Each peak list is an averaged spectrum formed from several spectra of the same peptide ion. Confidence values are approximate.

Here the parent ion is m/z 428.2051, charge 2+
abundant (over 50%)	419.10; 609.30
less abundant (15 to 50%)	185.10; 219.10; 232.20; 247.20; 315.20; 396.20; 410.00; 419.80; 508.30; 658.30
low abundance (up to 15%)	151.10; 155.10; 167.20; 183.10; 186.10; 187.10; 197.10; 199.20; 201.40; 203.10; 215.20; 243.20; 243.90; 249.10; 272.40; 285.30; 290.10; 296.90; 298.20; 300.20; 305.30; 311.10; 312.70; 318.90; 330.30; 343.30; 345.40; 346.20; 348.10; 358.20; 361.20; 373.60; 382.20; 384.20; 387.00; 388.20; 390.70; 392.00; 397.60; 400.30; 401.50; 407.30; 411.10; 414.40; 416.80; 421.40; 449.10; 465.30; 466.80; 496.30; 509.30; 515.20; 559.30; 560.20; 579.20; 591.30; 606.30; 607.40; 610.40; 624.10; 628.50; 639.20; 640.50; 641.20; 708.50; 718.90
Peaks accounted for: y2 (232.20), y3 (361.20), y4 (508.30), y5 (609.30), b2 (247.20), b3 (348.10), y5-H2O (591.30), b5-H2O (606.30), a2 (219.10), precursor-H2O²⁺ (419.10), y4+i (509.30), y5+i (610.40)
Possible sequences:
1. M(+15.99)VTFEGR | 99%
Mods: oxidation on M1
Formula: C36H58N10O12S
Calculated mass: 854.3956 Da
Explained intensity: 44%
Cleavages seen: 4 of 6
Taxon: Schizosaccharomyces pombe
Residues whose order the peaks leave open: M1-V2, G6-R7

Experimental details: Species: Schizosaccharomyces pombe. These are CID spectra. Fragment masses are of low resolution, good to about 0.5 m/z.